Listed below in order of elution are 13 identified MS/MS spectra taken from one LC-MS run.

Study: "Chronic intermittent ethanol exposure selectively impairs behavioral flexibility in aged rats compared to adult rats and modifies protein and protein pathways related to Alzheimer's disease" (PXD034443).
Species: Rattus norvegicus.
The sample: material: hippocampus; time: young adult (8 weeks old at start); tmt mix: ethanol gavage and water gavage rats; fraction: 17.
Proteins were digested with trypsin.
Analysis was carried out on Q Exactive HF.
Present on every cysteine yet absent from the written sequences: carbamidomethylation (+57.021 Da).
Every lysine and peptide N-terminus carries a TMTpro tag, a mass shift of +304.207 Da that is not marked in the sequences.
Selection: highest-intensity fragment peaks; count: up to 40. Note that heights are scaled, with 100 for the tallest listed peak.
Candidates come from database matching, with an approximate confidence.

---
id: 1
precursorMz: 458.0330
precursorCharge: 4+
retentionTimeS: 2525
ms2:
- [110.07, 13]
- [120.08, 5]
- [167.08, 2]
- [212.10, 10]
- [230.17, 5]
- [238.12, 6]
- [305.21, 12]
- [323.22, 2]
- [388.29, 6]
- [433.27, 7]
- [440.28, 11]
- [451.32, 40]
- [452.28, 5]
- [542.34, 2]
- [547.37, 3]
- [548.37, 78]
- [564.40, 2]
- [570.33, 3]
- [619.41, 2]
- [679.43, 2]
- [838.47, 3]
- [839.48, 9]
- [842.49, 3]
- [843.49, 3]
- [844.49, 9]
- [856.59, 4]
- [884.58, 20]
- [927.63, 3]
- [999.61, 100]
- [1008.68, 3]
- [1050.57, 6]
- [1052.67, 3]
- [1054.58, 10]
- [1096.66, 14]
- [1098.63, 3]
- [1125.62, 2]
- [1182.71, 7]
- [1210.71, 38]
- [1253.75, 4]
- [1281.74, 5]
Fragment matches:
b3 999.61
y2 548.37
y1 451.32
b5 1210.71
b2 884.58
b4 1096.66
cleaved tag 305.21
int. PN 212.10
a5 1182.71
b6 1281.74
imm(F) 120.08
b1 452.28
a2 856.59
a6 1253.75
y3 619.41
Suggested sequence: FKDPNAPK - near certain
Precursor mass error: +0.0 ppm
Bonds covered: 7 of 7

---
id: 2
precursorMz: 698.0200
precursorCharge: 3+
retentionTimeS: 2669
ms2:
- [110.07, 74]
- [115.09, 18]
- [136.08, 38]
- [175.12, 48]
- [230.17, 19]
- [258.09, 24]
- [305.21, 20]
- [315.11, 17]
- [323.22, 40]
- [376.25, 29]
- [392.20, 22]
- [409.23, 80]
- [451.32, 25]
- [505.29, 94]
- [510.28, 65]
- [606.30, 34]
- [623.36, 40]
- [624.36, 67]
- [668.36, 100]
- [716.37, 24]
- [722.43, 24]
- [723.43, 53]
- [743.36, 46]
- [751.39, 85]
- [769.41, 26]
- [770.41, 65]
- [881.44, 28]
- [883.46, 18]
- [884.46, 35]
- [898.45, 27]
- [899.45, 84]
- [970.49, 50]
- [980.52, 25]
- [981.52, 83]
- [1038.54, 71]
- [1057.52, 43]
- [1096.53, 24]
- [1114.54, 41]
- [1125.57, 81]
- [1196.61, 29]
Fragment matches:
b3 668.36
b2 505.29
b4-H2O 751.39
y3 409.23
imm(H) 110.07
y4 510.28
y1 175.12
y5 623.36
imm(Y) 136.08
b1 376.25
b5 898.45
b4 769.41
int. PC 258.09
y6 722.43
y3-NH3 392.20
cleaved tag 305.21
int. GPC 315.11
Suggested sequence: AEYTEASGPCVLTPHR - near certain
Precursor mass error: +0.1 ppm
Bonds covered: 10 of 15
Protein: RCG60860 (Ado, A6JKV8)
Taxon: Rattus norvegicus

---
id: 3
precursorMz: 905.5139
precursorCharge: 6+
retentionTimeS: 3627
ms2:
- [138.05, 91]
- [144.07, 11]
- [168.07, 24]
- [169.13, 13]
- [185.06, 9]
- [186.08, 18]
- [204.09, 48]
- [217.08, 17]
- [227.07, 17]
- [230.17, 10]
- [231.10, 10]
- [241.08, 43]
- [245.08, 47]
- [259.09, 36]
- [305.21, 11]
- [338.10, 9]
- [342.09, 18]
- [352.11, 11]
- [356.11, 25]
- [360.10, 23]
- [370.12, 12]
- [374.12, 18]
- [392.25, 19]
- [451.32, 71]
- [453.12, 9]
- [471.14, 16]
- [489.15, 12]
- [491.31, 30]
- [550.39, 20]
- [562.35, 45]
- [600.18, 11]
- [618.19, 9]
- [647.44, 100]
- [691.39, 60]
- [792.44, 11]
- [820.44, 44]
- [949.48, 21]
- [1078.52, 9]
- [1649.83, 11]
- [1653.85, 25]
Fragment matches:
y3 647.44
y1 451.32
b4 691.39
int. ED 245.08
b3 562.35
b5 820.44
int. EE-H2O 241.08
int. EE 259.09
b2 491.31
int. EED-H2O 356.11
int. EDD 360.10
b6 949.48
y2 550.39
b1 392.25
int. EED 374.12
int. EDD-H2O 342.09
int. ED-CO 217.08
int. ED-H2O 227.07
int. EEDD 489.15
cleaved tag 305.21
a5 792.44
int. EE-CO 231.10
b7 1078.52
Suggested sequence: SVAEEEEDDEDDEDEEEDEDEEDEEDDEDEDEEEEEEPVK - very likely
Precursor mass error: +0.2 ppm
Bonds covered: 10 of 39
Protein: Nucleolin (Ncl, P13383)
Taxon: Rattus norvegicus

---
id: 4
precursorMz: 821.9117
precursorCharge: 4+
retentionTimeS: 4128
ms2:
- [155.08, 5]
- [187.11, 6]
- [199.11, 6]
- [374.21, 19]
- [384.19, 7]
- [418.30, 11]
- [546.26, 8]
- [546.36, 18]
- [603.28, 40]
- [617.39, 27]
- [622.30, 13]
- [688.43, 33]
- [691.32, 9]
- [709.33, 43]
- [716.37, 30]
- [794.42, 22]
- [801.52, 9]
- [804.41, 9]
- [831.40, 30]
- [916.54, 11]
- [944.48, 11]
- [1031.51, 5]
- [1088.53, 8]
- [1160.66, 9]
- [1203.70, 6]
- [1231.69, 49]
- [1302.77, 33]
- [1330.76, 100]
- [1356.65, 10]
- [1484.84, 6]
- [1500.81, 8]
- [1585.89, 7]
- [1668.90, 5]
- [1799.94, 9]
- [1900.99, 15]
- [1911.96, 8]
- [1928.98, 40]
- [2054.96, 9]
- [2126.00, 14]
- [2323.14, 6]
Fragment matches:
y23(3+) 709.33
b16 1928.98
y7 603.28
b4 688.43
y9 831.40
y8 716.37
b3 617.39
y4 374.21
b2 546.36
a16 1900.99
y23 2126.00
b6 916.54
y10 944.48
b1 418.30
y15 1356.65
y22 2054.96
b5 801.52
b15 1799.94
b12 1500.81
b16-NH3 1911.96
y6 546.26
y12 1088.53
b21-H2O 2323.14
int. PG 155.08
y11 1031.51
b14 1668.90
Suggested sequence: LQAALDNEAGGRPAMEPGNGSLDLGGDAAGR - near certain
Precursor mass error: +0.0 ppm
Bonds covered: 20 of 30
Protein: Heterogeneous nuclear ribonucleoprotein U (Hnrnpu, Q6IMY8)
Taxon: Rattus norvegicus

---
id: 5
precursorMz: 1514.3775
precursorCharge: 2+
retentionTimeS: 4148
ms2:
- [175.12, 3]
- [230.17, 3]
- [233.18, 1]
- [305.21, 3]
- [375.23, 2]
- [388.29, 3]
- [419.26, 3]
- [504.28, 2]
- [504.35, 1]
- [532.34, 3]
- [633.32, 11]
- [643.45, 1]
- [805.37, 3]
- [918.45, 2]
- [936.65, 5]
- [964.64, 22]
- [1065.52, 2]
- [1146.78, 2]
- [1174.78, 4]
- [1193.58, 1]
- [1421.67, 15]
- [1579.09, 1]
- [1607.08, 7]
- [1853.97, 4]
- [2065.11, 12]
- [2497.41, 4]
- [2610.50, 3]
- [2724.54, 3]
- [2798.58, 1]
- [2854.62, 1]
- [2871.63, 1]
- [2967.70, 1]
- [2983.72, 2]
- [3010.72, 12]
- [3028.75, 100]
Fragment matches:
b3 964.64
y12 1421.67
y5 633.32
b6 1607.08
a3 936.65
b5 1174.78
y13 1853.97
b1 419.26
y7 805.37
y1 175.12
cleaved tag 305.21
b2 532.34
y9 1065.52
y4 504.28
y8 918.45
y3 375.23
a5 1146.78
y10 1193.58
a6 1579.09
int. LKP 643.45
a2 504.35
Suggested sequence: NLKPIKPMQFLGDEETVR - near certain
Precursor mass error: -0.1 ppm
Bonds covered: 13 of 17
Protein: Phosphoglycerate mutase 1 (Pgam1, P25113)
Taxon: Rattus norvegicus

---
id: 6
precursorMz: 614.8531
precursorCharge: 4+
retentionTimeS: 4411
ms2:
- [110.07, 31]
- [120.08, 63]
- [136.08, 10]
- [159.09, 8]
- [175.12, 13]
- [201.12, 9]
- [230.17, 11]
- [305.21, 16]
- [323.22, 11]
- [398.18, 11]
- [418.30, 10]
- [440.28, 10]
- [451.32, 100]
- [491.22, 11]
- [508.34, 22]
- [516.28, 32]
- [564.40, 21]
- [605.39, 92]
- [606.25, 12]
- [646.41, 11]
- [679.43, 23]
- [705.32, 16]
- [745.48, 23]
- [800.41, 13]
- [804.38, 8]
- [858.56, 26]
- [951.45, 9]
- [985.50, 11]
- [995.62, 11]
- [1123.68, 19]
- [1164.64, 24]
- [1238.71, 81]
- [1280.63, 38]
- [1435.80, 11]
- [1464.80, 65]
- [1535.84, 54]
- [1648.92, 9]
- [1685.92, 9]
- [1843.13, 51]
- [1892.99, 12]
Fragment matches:
y1 451.32
b8 1238.71
b10 1464.80
b11 1535.84
imm(H) 110.07
b5 858.56
b4 745.48
y3 679.43
y2 564.40
b7 1123.68
cleaved tag 305.21
b14 1892.99
b6 995.62
b3 646.41
b12 1648.92
Suggested sequence: EIVVIHQDPEALEDIK - near certain
Precursor mass error: +0.6 ppm
Bonds covered: 12 of 15
Protein: Isoleucine--tRNA ligase, cytoplasmic (Iars1, F1LS86)
Taxon: Rattus norvegicus

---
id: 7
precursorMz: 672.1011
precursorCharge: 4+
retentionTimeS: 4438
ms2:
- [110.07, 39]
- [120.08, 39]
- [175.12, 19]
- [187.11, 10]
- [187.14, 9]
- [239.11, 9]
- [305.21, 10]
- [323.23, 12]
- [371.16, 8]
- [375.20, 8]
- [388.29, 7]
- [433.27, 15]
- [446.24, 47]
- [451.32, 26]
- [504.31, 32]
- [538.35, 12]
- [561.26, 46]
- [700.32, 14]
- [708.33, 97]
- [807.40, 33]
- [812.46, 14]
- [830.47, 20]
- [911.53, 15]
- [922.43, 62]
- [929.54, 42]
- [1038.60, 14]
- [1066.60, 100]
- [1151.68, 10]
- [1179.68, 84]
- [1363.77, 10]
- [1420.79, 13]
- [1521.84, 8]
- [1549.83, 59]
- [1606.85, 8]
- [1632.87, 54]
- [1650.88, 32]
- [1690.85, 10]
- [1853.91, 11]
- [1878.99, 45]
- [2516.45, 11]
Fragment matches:
b7 1066.60
y6 708.33
b8 1179.68
y8 922.43
b12 1549.83
b13-H2O 1632.87
y4 446.24
y5 561.26
b15 1878.99
b6 929.54
imm(H) 110.07
imm(F) 120.08
y7 807.40
b2 504.31
b13 1650.88
b5 830.47
y1 175.12
b1 433.27
b6-H2O 911.53
a7 1038.60
b5-H2O 812.46
b11 1420.79
cleaved tag 305.21
b10 1363.77
a8 1151.68
a12 1521.84
int. PSGE 371.16
y3 375.20
Suggested sequence: QAPQTVHLPSGETLDVFDAAER - near certain
Precursor mass error: +0.8 ppm
Bonds covered: 17 of 21
Protein: Cytoplasmic aconitate hydratase (Aco1, Q63270)
Taxon: Rattus norvegicus

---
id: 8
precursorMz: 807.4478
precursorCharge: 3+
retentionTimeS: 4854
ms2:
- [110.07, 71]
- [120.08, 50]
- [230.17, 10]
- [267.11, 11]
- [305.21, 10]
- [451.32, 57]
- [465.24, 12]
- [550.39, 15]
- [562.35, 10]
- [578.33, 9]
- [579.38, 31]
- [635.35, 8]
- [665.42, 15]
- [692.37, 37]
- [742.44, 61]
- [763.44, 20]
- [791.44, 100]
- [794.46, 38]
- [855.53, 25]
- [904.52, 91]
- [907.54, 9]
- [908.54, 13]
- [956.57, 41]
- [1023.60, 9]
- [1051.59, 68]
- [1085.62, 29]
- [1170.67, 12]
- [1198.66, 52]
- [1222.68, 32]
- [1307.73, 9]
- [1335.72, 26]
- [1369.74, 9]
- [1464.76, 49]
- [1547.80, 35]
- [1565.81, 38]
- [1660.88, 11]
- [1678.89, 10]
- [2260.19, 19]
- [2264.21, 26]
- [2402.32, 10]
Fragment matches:
b5 791.44
b6 904.52
imm(H) 110.07
b7 1051.59
y3 742.44
y1 451.32
b8 1198.66
imm(F) 120.08
b10 1464.76
y5 956.57
b11 1565.81
b4 692.37
b11-H2O 1547.80
y7 1222.68
y2 579.38
y6 1085.62
b9 1335.72
y4 855.53
a5 763.44
b1 465.24
a8 1170.67
int. HE 267.11
b12-H2O 1660.88
cleaved tag 305.21
b12 1678.89
y2-NH3 562.35
y8 1369.74
a9 1307.73
b2 578.33
a7 1023.60
b3 635.35
Suggested sequence: CIGGVIFFHETLYQK - near certain
Precursor mass error: -0.1 ppm
Bonds covered: 14 of 14
Protein: Fructose-bisphosphate aldolase C (Aldoc, P09117)
Taxon: Rattus norvegicus

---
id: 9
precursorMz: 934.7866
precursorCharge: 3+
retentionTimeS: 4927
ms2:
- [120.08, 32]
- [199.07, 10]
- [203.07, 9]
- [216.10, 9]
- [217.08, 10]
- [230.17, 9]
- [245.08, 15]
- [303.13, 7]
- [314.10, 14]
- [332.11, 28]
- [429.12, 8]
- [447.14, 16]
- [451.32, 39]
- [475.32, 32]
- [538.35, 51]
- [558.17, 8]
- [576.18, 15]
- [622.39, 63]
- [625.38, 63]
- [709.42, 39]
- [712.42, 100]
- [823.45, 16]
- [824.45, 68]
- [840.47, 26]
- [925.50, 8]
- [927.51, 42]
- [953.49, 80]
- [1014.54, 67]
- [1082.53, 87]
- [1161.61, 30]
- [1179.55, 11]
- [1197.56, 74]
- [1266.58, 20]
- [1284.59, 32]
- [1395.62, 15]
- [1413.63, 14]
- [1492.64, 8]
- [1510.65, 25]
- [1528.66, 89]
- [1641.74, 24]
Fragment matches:
y4 712.42
b11 1528.66
b7 1082.53
b6 953.49
b8 1197.56
b5 824.45
y7 1014.54
y3 625.38
b3 622.39
y2 538.35
y6 927.51
b4 709.42
y1 451.32
b9 1284.59
imm(F) 120.08
b2 475.32
y8 1161.61
int. SDE 332.11
y5 840.47
b11-H2O 1510.65
b12 1641.74
b9-H2O 1266.58
y5-NH3 823.45
int. DSED 447.14
b10-H2O 1395.62
int. DE 245.08
b10 1413.63
int. SDE-H2O 314.10
b8-H2O 1179.55
int. SE 217.08
int. SE-H2O 199.07
int. SQ 216.10
int. SD 203.07
a6 925.50
int. SSQ 303.13
Suggested sequence: GLFSDEEDSEDLFSSQSSSK - near certain
Precursor mass error: +0.1 ppm
Bonds covered: 18 of 19

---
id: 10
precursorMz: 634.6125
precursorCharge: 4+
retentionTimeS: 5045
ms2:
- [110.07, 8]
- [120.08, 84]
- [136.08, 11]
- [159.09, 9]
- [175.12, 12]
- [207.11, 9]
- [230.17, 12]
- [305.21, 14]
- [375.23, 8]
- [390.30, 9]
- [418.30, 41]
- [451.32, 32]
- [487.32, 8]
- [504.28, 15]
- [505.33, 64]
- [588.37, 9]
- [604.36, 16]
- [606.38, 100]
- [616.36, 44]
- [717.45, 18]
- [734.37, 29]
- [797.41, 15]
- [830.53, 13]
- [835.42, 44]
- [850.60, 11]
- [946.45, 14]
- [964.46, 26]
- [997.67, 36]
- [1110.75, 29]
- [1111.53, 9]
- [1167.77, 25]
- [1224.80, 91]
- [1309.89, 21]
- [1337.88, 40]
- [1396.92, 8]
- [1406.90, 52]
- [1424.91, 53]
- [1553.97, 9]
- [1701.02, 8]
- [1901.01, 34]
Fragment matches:
b6 1224.80
imm(F) 120.08
b8 1424.91
b8-H2O 1406.90
y7 835.42
b7 1337.88
b3 997.67
b4 1110.75
y6 734.37
y8 964.46
b5 1167.77
a7 1309.89
y4 504.28
y8-H2O 946.45
cleaved tag 305.21
y1 175.12
b2 850.60
y9 1111.53
b9-H2O 1553.97
y3 375.23
b10 1701.02
a8 1396.92
Suggested sequence: KLFIGGLSFETTEESLR - near certain
Precursor mass error: -1.3 ppm
Bonds covered: 13 of 16
Protein: Heterogeneous nuclear ribonucleoproteins A2/B1 (Hnrnpa2b1, A7VJC2)
Taxon: Rattus norvegicus

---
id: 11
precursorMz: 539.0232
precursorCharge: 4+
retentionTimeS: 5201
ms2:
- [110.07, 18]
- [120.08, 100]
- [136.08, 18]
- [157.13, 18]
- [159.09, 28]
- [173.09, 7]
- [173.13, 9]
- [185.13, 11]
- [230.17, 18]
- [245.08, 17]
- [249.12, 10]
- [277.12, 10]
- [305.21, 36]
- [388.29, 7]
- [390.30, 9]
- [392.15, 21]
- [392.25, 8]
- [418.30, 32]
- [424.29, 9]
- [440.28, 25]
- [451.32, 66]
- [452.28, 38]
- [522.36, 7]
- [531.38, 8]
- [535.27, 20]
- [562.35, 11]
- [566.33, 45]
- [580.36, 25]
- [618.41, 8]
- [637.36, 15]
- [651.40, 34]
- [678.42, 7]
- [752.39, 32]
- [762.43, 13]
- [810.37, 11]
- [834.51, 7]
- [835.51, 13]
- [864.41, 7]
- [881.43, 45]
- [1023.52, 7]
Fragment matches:
imm(F) 120.08
y1 451.32
b5 881.43
b2 566.33
b1 452.28
cleaved tag 305.21
y3 651.40
b4 752.39
y2 580.36
int. DEF 392.15
int. DE 245.08
b3 637.36
y2-H2O 562.35
int. EF 277.12
int. EF-CO 249.12
a1 424.29
b5-NH3 864.41
Suggested sequence: FNADEFEDMVAEK - near certain
Precursor mass error: -0.3 ppm
Bonds covered: 8 of 12

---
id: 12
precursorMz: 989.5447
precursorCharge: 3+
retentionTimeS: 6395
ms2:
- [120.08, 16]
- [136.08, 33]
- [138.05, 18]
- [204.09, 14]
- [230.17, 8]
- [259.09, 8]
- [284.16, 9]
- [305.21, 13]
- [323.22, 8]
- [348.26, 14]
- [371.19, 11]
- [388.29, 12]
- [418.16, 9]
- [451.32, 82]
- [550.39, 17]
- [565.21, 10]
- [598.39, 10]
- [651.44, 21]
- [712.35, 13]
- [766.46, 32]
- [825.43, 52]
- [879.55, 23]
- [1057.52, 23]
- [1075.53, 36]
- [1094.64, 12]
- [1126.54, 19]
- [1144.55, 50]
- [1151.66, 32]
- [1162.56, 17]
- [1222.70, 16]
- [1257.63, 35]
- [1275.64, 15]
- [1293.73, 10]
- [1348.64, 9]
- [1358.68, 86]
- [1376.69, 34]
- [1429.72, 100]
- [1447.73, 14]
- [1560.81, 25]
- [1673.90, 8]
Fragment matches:
b10-H2O 1429.72
b9-H2O 1358.68
y1 451.32
b4 825.43
b7-H2O 1144.55
b6 1075.53
b8-H2O 1257.63
b9 1376.69
imm(Y) 136.08
y8 1151.66
y4 766.46
b11 1560.81
y5 879.55
b6-H2O 1057.52
y3 651.44
y2 550.39
b7 1162.56
y9 1222.70
b8 1275.64
b10 1447.73
b3 712.35
cleaved tag 305.21
y7 1094.64
y10 1293.73
b12 1673.90
Suggested sequence: YDELYSSLTALLAAGSQLDTVK - near certain
Precursor mass error: -0.8 ppm
Bonds covered: 17 of 21

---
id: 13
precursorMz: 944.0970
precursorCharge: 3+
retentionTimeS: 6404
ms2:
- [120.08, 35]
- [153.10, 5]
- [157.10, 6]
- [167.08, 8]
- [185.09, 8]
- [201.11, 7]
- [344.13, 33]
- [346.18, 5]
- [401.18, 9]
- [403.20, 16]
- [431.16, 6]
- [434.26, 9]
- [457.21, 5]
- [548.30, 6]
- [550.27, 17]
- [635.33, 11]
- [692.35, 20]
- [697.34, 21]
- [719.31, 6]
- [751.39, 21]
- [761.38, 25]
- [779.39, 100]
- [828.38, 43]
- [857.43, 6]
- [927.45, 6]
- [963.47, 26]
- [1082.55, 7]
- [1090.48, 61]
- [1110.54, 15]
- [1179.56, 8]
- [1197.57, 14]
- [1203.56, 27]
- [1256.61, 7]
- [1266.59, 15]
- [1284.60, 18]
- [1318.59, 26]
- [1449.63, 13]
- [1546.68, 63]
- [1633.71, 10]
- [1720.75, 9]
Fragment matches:
b6 779.39
y14 1546.68
y10 1090.48
y8 828.38
imm(F) 120.08
int. PMD 344.13
y11 1203.56
y12 1318.59
b8 963.47
b6-H2O 761.38
y7 697.34
a6 751.39
b5 692.35
b11 1284.60
y6 550.27
y5 403.20
b11-H2O 1266.59
b9 1110.54
b10 1197.57
y13 1449.63
b4 635.33
y15 1633.71
y16 1720.75
b1 434.26
int. SP-H2O 167.08
int. SP 185.09
b10-H2O 1179.56
a9 1082.55
a11 1256.61
int. SP-CO 157.10
int. PMDIFD 719.31
int. SPMD 431.16
b3 548.30
y4 346.18
int. PMDI 457.21
Suggested sequence: EGGSGSPSFSSPMDIFDMFFGGGGR - near certain
Precursor mass error: -0.3 ppm
Bonds covered: 18 of 24
Protein: DnaJ (Hsp40) homolog, subfamily A, member 4 (Dnaja4, Q4QR73)
Taxon: Rattus norvegicus